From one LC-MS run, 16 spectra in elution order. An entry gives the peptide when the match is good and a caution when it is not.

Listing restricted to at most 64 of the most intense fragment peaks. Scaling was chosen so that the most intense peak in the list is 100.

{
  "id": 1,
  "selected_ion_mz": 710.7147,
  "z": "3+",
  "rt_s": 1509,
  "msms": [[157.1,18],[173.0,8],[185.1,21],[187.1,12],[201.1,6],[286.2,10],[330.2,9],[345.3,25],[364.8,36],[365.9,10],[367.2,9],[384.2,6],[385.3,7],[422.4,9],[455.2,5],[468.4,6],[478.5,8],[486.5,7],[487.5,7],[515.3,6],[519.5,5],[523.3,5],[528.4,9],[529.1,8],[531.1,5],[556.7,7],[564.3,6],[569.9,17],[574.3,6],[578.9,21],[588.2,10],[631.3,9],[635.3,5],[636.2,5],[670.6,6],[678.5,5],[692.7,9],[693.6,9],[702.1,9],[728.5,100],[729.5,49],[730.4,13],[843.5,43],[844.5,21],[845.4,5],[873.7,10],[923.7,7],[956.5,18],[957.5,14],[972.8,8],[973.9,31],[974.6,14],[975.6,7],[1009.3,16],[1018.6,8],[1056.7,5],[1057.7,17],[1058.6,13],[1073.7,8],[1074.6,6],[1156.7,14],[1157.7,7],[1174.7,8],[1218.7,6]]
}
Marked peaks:
  345.3 y3+
  574.3 y5+
  631.3 y6+
  728.5 y7+
  364.8 y7++
  843.5 y8+
  422.4 y8++
  956.5 y9+
  1057.7 y10+
  1156.7 y11+
  873.7 y17++
  973.9 y19++
  1009.3 y20++
  185.1 b2+
  286.2 b3+
  385.3 b4+
  1073.7 b11+
  1174.7 b12+
  588.2 b12++
  702.1 b14++
  569.9 y11-H2O++
  367.2 b4-H2O+
  468.4 b5-H2O+
  1056.7 b11-NH3+
  528.4 b11-H2O++
  157.1 a2+
  578.9 y11++ or b12-H2O++
  729.5 y7+ isotope
  844.5 y8+ isotope
  957.5 y9+ isotope
  1058.6 y10+ isotope
  1074.6 b11+ isotope
Interpretation: IATVTKTN[+0.9840]GSVTIDPGTQPTK
How sure: 90%
Modifications: deamidation on N8
Mass error: +0.3 ppm
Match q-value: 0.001
Protein: Cellulosome anchoring protein cohesin region (Ccel_0728, B8I7V0)

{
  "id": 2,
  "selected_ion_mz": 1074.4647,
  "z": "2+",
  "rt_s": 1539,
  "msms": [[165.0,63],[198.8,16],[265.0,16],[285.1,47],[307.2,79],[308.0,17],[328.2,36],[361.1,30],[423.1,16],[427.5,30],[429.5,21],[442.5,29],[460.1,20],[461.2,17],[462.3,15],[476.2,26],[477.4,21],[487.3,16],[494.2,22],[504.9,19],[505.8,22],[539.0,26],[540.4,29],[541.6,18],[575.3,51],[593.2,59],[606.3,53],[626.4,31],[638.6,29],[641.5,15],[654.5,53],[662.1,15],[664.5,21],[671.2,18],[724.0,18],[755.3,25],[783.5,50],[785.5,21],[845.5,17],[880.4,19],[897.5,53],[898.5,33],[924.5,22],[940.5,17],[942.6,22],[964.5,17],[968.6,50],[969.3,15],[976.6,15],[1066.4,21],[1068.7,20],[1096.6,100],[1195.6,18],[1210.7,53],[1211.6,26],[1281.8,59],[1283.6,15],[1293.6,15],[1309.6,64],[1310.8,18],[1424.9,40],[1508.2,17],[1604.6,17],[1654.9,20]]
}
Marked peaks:
  265.0 y2+
  494.2 y4+
  328.2 b3+
  427.5 b4+
  654.5 b6+
  783.5 b7+
  897.5 b8+
  968.6 b9+
  1096.6 b10+
  1210.7 b11+
  1309.6 b12+
  1424.9 b13+
  1654.9 b15+
  942.6 b17++
  476.2 y4-H2O+
  880.4 b8-NH3+
  626.4 a6+
  755.3 a7+
  940.5 a9+
  606.3 b11++ or y5-NH3+
  898.5 b8+ isotope
  1211.6 b11+ isotope
  1310.8 b12+ isotope
Interpretation: NGRVNIENAQNVDTENDMD
How sure: 99%
Modifications: none
Mass error: -1.7 ppm
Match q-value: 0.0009
Protein: Uncharacterized protein (Ccel_0254, B8I561)

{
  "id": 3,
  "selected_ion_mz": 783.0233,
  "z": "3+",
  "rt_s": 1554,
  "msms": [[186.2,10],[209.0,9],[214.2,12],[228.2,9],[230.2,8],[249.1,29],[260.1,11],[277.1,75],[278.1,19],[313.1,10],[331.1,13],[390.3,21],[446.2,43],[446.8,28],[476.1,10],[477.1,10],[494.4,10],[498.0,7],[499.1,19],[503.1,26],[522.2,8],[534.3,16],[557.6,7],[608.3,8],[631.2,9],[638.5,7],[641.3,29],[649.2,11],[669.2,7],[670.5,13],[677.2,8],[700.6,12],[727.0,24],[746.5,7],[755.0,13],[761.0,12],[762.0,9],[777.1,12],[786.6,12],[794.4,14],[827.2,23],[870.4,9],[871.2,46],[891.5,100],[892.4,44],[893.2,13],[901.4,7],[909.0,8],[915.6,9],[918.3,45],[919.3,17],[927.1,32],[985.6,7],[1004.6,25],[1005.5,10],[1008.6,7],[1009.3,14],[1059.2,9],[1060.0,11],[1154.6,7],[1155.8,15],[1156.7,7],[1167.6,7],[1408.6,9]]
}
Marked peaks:
  786.6 y7+
  827.2 y16++
  870.4 y17++
  927.1 y18++
  1008.6 y19++
  1059.2 y20++
  230.2 b2+
  331.1 b3+
  313.1 b3-H2O+
  476.1 b4-H2O+
  677.2 b6-NH3+
  915.6 b18-H2O++
  499.1 y4+ or y14+++
Interpretation: DNTYLSSASTSTSMNSSISQHK via the M+1 peak
How sure: 90%
Modifications: none
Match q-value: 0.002
Protein: Stage 0 sporulation protein A homolog (Ccel_1894, B8I399)

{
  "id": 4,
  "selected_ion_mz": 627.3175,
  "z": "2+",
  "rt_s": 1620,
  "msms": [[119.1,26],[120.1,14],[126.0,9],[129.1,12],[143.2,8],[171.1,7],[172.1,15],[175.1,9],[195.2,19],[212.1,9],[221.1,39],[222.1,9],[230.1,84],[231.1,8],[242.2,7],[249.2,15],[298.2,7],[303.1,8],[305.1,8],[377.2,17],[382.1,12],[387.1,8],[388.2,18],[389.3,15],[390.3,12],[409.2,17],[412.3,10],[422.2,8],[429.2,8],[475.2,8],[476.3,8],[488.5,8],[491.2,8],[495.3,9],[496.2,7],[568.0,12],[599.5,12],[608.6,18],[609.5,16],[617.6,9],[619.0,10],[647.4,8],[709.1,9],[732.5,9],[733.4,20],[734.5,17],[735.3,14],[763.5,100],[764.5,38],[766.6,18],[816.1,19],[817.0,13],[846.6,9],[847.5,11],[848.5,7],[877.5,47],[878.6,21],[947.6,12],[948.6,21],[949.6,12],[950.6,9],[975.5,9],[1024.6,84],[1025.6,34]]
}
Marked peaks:
  175.1 y1+
  409.2 y3+
  763.5 y7+
  877.5 y8+
  1024.6 y9+
  230.1 b2+
  377.2 b3+
  491.2 b4+
  732.5 b7+
  212.1 b2-H2O+
  647.4 a6+
  120.1 immonium F
  764.5 y7+ isotope
  878.6 y8+ isotope
  1025.6 y9+ isotope
Interpretation: TQFNPSGIAYR
How sure: 99%
Modifications: none
Mass error: +0.3 ppm
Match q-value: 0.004
Protein: Extracellular solute-binding protein family 1 (Ccel_2112, B8I424)

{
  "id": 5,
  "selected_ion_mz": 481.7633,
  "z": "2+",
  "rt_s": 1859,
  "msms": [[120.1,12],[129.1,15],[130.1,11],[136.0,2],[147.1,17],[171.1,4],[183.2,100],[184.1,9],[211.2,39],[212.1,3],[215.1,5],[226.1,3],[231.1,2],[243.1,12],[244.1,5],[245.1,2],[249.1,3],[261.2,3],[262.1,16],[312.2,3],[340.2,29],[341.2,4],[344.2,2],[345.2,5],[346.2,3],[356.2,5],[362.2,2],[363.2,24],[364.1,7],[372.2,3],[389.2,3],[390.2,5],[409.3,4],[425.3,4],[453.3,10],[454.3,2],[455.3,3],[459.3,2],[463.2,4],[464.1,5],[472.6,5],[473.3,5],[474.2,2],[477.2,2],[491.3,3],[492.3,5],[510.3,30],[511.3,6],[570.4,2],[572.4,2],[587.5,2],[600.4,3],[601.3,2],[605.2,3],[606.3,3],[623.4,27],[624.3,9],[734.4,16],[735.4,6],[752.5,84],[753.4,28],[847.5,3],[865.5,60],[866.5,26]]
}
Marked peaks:
  147.1 y1+
  262.1 y2+
  363.2 y3+
  510.3 y4+
  623.4 y5+
  752.5 y6+
  865.5 y7+
  211.2 b2+
  340.2 b3+
  453.3 b4+
  600.4 b5+
  129.1 y1-H2O+
  345.2 y3-H2O+
  492.3 y4-H2O+
  734.4 y6-H2O+
  847.5 y7-H2O+
  183.2 a2+
  425.3 a4+
  572.4 a5+
  120.1 immonium F
  364.1 y3+ isotope
  454.3 b4+ isotope
  511.3 y4+ isotope
  624.3 y5+ isotope
  753.4 y6+ isotope
  866.5 y7+ isotope
Interpretation: PLEIFTDK
How sure: 99%
Modifications: none
Mass error: -0.0 ppm
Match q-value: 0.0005
Protein: Transcriptional regulator, AbrB family (Ccel_3088, B8I054)

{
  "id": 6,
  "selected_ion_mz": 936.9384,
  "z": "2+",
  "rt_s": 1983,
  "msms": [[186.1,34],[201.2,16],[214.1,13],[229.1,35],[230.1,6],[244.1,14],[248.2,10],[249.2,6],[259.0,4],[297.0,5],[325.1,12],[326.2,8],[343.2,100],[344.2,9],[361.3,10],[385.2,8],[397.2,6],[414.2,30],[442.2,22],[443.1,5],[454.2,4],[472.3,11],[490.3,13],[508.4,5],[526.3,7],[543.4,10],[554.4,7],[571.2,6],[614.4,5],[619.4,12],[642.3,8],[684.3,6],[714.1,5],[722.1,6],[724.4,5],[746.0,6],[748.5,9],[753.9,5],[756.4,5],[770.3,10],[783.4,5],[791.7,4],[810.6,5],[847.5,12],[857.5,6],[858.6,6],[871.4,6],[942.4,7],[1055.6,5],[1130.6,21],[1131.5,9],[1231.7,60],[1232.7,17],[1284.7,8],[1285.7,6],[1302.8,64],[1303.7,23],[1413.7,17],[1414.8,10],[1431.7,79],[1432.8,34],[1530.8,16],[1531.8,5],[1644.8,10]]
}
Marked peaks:
  248.2 y2+
  361.3 y3+
  490.3 y4+
  619.4 y5+
  748.5 y6+
  847.5 y7+
  1130.6 y10+
  1231.7 y11+
  1302.8 y12+
  1431.7 y13+
  1530.8 y14+
  1644.8 y15+
  229.1 b2+
  343.2 b3+
  442.2 b4+
  571.2 b5+
  642.3 b6+
  472.3 y4-H2O+
  508.4 y9-H2O++
  1284.7 y12-H2O+
  1413.7 y13-H2O+
  325.1 b3-H2O+
  554.4 b5-NH3+
  201.2 a2+
  414.2 a4+
  543.4 a5+
  614.4 a6+
  443.1 b4+ isotope
  1131.5 y10+ isotope
  1232.7 y11+ isotope
  1303.7 y12+ isotope
  1414.8 y13-H2O+ isotope
  1432.8 y13+ isotope
  1531.8 y14+ isotope
Interpretation: VENVEATD[-18.0106]ADVEEEITK
How sure: 50%
Runners-up: VENVEATDAD[-18.0106]VEEEITK (30%); none of these (20%)
Protein: Trigger factor (tig, B8I8F4)

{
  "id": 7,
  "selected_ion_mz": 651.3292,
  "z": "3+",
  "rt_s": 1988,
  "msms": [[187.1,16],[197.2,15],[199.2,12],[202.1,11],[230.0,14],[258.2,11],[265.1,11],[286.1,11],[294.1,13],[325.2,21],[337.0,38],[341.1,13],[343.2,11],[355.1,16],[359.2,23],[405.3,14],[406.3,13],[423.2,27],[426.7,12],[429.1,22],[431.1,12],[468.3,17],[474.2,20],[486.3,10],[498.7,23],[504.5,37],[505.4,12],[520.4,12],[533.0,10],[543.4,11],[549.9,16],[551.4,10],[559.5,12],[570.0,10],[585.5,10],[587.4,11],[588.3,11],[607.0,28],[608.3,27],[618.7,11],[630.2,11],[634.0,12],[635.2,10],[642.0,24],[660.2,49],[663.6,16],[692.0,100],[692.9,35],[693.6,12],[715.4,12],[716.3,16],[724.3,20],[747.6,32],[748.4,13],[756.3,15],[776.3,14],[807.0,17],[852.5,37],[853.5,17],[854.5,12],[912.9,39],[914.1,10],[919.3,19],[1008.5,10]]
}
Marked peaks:
  359.2 y3+
  474.2 y4+
  587.4 y5+
  294.1 y5++
  724.3 y6+
  852.5 y8+
  549.9 y10++
  607.0 y11++
  663.6 y12++
  692.0 y13++
  504.5 y14+++
  423.2 b4-H2O+
  199.2 a2+
  608.3 b6-H2O+ or y17+++
Interpretation: EPLTQGINM[+15.9949]VGAHIDSPR via the M+1 peak
How sure: 98%
Modifications: oxidation on M9
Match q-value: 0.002
Protein: M18 family aminopeptidase (Ccel_1926, B8I3D1)

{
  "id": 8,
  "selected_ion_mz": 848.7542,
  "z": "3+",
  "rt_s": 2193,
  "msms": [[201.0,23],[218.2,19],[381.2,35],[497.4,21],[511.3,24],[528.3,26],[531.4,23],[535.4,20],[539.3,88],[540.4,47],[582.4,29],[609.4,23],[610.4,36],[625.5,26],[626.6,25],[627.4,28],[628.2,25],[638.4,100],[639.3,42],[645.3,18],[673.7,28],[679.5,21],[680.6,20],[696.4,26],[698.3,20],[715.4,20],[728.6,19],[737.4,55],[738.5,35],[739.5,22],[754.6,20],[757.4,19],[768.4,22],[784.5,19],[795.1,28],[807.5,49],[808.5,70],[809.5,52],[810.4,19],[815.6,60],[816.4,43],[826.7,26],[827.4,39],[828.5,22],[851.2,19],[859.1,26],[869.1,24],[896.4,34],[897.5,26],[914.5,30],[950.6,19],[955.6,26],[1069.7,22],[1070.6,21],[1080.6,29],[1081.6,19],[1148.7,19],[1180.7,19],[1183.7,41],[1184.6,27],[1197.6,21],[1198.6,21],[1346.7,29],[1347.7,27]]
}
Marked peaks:
  218.2 y2+
  381.2 y3+
  539.3 y5+
  638.4 y6+
  737.4 y7+
  808.5 y8+
  955.6 y9+
  1069.7 y10+
  535.4 y10++
  1183.7 y11+
  1346.7 y12+
  815.6 y15++
  859.1 y16++
  528.3 b6+
  627.4 b7+
  827.4 b9+
  914.5 b10+
  1197.6 b13+
  795.1 b16++
  511.3 b6-NH3+
  609.4 b7-H2O+
  610.4 b7-NH3+
  1080.6 b12-H2O+
  1180.7 b13-NH3+
  639.3 y6+ isotope
  828.5 b9+ isotope
  1081.6 b12-H2O+ isotope
  1184.6 y11+ isotope
  1347.7 y12+ isotope
Interpretation: ISVGGNVEASPSVYNNM[+15.9949]AVVGTYAK via the M+1 peak
How sure: 99%
Modifications: oxidation on M17
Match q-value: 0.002
Protein: Pyrrolo-quinoline quinone (Ccel_2464, B8I628)

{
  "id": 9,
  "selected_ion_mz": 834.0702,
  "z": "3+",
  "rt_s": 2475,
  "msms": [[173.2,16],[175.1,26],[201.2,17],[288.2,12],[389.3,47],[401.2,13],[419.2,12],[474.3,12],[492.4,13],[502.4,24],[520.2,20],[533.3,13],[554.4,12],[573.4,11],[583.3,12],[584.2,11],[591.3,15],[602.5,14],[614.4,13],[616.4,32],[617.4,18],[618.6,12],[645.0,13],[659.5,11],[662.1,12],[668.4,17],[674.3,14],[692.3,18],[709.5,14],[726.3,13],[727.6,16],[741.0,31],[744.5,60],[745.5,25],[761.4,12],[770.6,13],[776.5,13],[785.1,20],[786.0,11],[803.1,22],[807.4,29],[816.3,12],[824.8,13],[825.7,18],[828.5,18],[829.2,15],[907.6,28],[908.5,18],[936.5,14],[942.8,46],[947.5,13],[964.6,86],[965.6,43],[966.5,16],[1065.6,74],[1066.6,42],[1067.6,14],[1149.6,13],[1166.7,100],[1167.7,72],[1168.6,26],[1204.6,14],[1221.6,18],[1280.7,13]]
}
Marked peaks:
  175.1 y1+
  288.2 y2+
  389.3 y3+
  502.4 y4+
  616.4 y5+
  744.5 y6+
  907.6 y7+
  964.6 y8+
  1065.6 y9+
  1166.7 y10+
  201.2 b2+
  419.2 b3+
  520.2 b4+
  591.3 b5+
  692.3 b6+
  807.4 b7+
  936.5 b8+
  1221.6 b11+
  942.8 b17++
  947.5 y8-NH3+
  1149.6 y10-NH3+
  401.2 b3-H2O+
  573.4 b5-H2O+
  674.3 b6-H2O+
  602.5 b11-H2O++
  709.5 b13-H2O++
  173.2 a2+
  745.5 y6+ isotope
  908.5 y7+ isotope
  965.6 y8+ isotope
  1066.6 y9+ isotope
  1167.7 y10+ isotope
Interpretation: VTW[+31.9898]TATDENGNITTGYQNITIR
How sure: 90%
Modifications: dioxidation on W3
Mass error: +0.4 ppm
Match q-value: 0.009
Protein: Type 3a cellulose-binding domain protein (Ccel_1491, B8I218)

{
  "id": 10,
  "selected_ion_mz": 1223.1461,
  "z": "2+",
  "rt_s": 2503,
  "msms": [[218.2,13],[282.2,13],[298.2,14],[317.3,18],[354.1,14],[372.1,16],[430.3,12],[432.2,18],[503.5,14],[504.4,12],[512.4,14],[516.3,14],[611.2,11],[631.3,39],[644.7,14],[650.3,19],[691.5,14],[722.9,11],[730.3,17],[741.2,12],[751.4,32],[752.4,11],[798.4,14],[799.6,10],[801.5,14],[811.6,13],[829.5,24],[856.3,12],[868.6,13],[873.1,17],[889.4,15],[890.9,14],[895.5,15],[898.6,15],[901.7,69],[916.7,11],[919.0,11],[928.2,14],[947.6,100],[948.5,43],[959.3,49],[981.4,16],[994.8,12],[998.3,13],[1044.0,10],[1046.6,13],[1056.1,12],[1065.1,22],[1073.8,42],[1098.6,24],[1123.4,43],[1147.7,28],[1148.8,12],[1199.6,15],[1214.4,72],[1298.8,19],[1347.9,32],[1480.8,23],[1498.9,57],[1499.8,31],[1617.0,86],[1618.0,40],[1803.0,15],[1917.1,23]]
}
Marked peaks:
  218.2 y2+
  317.3 y3+
  432.2 y4+
  503.5 y5+
  650.3 y6+
  751.4 y7+
  947.6 y9+
  1046.6 y10+
  1147.7 y11+
  1347.9 y13+
  1617.0 y16+
  873.1 y17++
  901.7 y18++
  1917.1 y19+
  959.3 y19++
  994.8 y20++
  1073.8 y22++
  1123.4 y23++
  829.5 b9+
  1098.6 b12+
  1199.6 b13+
  1298.8 b14+
  1498.9 b16+
  282.2 b3-H2O+
  811.6 b9-H2O+
  1480.8 b16-H2O+
  430.3 a5+
  801.5 a9+
  898.6 a10+ or b19++
  1214.4 precursor-H2O++
  752.4 y7+ isotope
  948.5 y9+ isotope
  1148.8 y11+ isotope
  1499.8 b16+ isotope
  1618.0 y16+ isotope
Interpretation: VTVGTAN[+0.9840]GKPGDTVTVPVTFADVAK
How sure: 98%
Modifications: deamidation on N7
Mass error: -0.9 ppm
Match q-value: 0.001
Protein: Cellulosome anchoring protein cohesin region (Ccel_0728, B8I7V0)

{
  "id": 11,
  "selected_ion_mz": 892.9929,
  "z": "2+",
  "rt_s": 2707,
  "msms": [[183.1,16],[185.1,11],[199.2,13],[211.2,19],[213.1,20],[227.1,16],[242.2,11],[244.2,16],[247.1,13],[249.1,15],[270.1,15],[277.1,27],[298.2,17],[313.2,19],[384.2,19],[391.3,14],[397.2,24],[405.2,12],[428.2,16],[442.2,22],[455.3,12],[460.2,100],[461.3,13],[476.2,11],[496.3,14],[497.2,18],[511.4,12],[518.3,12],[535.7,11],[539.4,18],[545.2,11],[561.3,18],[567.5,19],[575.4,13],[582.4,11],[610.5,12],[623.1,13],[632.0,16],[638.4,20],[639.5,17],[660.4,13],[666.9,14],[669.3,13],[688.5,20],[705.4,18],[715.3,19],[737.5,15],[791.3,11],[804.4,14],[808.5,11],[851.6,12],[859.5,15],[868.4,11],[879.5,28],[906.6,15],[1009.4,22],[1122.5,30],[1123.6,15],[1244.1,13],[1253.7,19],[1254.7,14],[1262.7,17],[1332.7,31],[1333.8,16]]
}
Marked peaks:
  247.1 y2+
  906.6 y8+
  242.2 b2+
  539.4 b5+
  638.4 b6+
  737.5 b7+
  808.5 b8+
  879.5 b9+
  1262.7 b13+
  511.4 a5+
  610.5 a6+
Interpretation: KIPEAVVAAPTGQLYLD
How sure: 99%
Modifications: none
Mass error: -0.4 ppm
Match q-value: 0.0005
Protein: MurNAc-LAA domain-containing protein (Ccel_2221, B8I4Q9)

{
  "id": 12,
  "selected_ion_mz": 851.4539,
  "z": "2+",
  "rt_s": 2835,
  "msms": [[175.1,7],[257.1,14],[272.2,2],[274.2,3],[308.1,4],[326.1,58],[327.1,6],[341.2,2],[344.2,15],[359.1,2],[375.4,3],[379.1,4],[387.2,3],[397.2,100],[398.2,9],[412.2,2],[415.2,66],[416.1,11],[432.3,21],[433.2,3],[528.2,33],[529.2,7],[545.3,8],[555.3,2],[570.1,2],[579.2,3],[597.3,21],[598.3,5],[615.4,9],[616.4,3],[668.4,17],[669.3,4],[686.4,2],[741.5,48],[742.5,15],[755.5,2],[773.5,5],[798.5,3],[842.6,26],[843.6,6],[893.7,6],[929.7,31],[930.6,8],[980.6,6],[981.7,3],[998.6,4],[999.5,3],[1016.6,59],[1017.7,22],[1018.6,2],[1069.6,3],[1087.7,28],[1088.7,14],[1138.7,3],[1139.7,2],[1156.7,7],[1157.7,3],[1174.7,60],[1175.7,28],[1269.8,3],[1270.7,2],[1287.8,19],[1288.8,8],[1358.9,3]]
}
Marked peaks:
  175.1 y1+
  274.2 y2+
  375.4 y3+
  432.3 y4+
  545.3 y5+
  741.5 y7+
  842.6 y8+
  929.7 y9+
  1016.6 y10+
  1087.7 y11+
  1174.7 y12+
  1287.8 y13+
  1358.9 y14+
  257.1 b2+
  344.2 b3+
  415.2 b4+
  528.2 b5+
  615.4 b6+
  686.4 b7+
  773.5 b8+
  998.6 y10-H2O+
  1069.6 y11-H2O+
  1156.7 y12-H2O+
  1269.8 y13-H2O+
  326.1 b3-H2O+
  397.2 b4-H2O+
  597.3 b6-H2O+
  668.4 b7-H2O+
  755.5 b8-H2O+
  387.2 a4+
  398.2 b4-H2O+ isotope
  416.1 b4+ isotope
  433.2 y4+ isotope
  529.2 b5+ isotope
  616.4 b6+ isotope
  742.5 y7+ isotope
  843.6 y8+ isotope
  930.6 y9+ isotope
  1017.7 y10+ isotope
  1088.7 y11+ isotope
  1175.7 y12+ isotope
  1288.8 y13+ isotope
Interpretation: [+27.9949]-VESALSASSTPVIGTVR
How sure: 85%
Runners-up: none of these (15%)
Modifications: formylation on the N-terminus
Mass error: -0.7 ppm
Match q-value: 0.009
Protein: Uncharacterized protein (Ccel_0835, B8I8H9)

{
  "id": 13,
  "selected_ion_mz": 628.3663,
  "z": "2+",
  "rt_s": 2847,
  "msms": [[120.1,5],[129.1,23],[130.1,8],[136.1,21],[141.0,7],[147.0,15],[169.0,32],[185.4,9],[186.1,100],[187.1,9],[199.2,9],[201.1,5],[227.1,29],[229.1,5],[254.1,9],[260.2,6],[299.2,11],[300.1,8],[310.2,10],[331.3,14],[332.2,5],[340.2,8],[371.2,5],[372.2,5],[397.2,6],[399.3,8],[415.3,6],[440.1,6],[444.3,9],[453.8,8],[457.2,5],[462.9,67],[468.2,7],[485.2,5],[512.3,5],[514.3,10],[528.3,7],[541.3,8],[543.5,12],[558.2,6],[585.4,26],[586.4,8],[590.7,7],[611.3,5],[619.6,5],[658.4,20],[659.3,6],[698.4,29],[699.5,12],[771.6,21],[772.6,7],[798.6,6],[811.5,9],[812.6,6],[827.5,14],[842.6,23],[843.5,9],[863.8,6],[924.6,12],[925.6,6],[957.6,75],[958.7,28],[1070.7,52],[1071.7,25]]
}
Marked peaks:
  147.0 y1+
  260.2 y2+
  331.3 y3+
  444.3 y4+
  543.5 y5+
  658.4 y6+
  771.6 y7+
  842.6 y8+
  957.6 y9+
  1070.7 y10+
  186.1 b2+
  299.2 b3+
  485.2 b5+
  925.6 b9+
  129.1 y1-H2O+
  169.0 b2-NH3+
  397.2 b4-NH3+
  468.2 b5-NH3+
  457.2 a5+
  619.6 precursor-H2O++
  659.3 y6+ isotope
  772.6 y7+ isotope
  843.5 y8+ isotope
  958.7 y9+ isotope
  1071.7 y10+ isotope
Interpretation: GQIDALDVIALK
How sure: 99%
Modifications: none
Mass error: -0.2 ppm
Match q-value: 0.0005
Protein: cellulase (Ccel_2337, B8I5D7)

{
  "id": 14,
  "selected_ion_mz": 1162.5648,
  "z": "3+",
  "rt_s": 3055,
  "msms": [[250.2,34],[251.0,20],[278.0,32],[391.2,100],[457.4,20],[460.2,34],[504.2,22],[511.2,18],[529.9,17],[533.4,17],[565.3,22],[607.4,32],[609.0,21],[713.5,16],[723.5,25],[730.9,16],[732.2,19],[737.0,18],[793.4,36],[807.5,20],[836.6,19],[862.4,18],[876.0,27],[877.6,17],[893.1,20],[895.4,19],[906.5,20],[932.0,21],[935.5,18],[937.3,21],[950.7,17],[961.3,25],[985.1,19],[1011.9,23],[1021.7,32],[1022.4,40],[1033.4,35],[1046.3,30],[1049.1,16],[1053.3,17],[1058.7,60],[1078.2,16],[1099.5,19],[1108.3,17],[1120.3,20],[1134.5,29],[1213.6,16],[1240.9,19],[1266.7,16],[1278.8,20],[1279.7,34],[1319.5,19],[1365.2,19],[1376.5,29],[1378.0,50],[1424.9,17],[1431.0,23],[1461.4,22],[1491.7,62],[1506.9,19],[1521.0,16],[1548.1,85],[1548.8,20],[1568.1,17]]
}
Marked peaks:
  460.2 y4+
  607.4 y5+
  906.5 y8+
  1021.7 y9+
  511.2 y9++
  1134.5 y10+
  1278.8 y12+
  1319.5 y25++
  278.0 b2+
  391.2 b3+
  504.2 b4+
  895.4 b16++
  1046.3 b19++
  250.2 a2+
  1376.5 y26++ or y13-NH3+
Interpretation: NYILTQNGNIDKNNADMNGDGSIDAIDFSLLK via the M+2 peak
How sure: 40%
Runners-up: NYILTQNGNIDKNNADMN[+0.9840]GDGSIDAIDFSLLK via the M+1 peak (15%); NYILTQN[+0.9840]GNIDKNNADMNGDGSIDAIDFSLLK via the M+1 peak (10%); NYILTQNGNIDKNN[+0.9840]ADMNGDGSIDAIDFSLLK via the M+1 peak (10%); none of these (25%)

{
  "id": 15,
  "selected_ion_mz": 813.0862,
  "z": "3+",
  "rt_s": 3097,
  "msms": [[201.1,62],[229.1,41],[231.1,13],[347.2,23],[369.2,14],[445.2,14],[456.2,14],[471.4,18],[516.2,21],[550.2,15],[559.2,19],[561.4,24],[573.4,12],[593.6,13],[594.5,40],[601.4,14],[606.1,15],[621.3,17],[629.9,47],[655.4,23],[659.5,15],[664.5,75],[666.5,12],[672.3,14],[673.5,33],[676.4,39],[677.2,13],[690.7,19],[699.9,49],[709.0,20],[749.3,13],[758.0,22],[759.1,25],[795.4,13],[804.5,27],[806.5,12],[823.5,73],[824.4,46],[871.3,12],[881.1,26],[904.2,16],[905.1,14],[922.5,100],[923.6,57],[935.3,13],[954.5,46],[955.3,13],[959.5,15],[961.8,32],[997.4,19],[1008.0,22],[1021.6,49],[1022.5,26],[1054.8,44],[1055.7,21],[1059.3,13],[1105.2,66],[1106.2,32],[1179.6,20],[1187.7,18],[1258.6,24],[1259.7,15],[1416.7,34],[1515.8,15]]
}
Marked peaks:
  347.2 y3+
  561.4 y5+
  676.4 y6+
  823.5 y7+
  922.5 y8+
  1021.6 y9+
  1179.6 y11+
  904.2 y17++
  961.8 y18++
  997.4 y19++
  1054.8 y20++
  1105.2 y21++
  229.1 b2+
  445.2 b4+
  516.2 b5+
  594.5 b11++
  1258.6 b12+
  629.9 b12++
  673.5 b13++
  1416.7 b14+
  709.0 b14++
  1515.8 b15+
  664.5 b13-H2O++
  699.9 b14-H2O++
  749.3 b15-H2O++
  201.1 a2+
  677.2 y6+ isotope
  824.4 y7+ isotope
  923.6 y8+ isotope
  1022.5 y9+ isotope
  1259.7 b12+ isotope
Interpretation: DITDADLTRDAASAVVFDTLTVK
How sure: 99%
Modifications: none
Mass error: -0.7 ppm
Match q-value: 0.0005
Protein: SLH domain-containing protein (Ccel_3398, B8I1Q1)

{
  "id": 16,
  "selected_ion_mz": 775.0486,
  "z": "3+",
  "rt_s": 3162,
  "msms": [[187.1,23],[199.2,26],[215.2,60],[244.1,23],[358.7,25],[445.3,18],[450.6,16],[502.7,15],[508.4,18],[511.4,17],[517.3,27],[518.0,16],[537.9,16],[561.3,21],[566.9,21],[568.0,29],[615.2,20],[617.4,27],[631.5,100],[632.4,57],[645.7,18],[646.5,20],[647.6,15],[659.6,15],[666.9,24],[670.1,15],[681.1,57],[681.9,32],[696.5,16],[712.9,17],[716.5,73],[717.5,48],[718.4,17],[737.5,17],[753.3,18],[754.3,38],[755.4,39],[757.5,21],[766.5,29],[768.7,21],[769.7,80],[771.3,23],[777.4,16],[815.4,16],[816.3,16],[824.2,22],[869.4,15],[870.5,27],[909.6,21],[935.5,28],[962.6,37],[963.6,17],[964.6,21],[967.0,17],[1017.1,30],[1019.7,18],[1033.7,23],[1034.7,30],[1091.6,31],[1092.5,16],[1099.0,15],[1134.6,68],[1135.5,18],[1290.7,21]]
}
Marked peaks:
  716.5 y7+
  358.7 y7++
  815.4 y8+
  962.6 y9+
  502.7 b8++
  566.9 b9++
  631.5 b10++
  681.1 b11++
  754.3 b12++
  187.1 y2-NH3+
  445.3 b7++ or a4+
  963.6 y9+ isotope
Interpretation: GDYHRFLDQEVFVPAGWTGK via the M+1 peak
How sure: 90%
Modifications: none
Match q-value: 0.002
Protein: Endoglucanase F (celCCF, P37698)

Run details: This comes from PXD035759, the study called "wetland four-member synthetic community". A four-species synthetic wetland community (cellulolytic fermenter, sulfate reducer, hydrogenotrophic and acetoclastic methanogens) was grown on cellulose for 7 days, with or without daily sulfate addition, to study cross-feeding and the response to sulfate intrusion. Cell pellets lysed in SDS/DTT buffer at 60 °C, TCA/acetone precipitation, filter-aided sample preparation with Trypsin/LysC digestion; 2D-LC-MS/MS, label-free, on an Orbitrap instrument. The sample: organism: Ruminiclostridium cellulolyticum + Desulfovibrio vulgaris + Methanospirillum hungatei + Methanosaeta concilii; strain: H10 + Hildenborough + JF-1 + GP6; material: cells (quad-culture cell pellet); medium: modified VM medium with 10 g/L cellulose. Proteins were cut into peptides with trypsin. Setup: LTQ Orbitrap Elite, HCD. The fragment scans are low resolution (about ±0.5 m/z).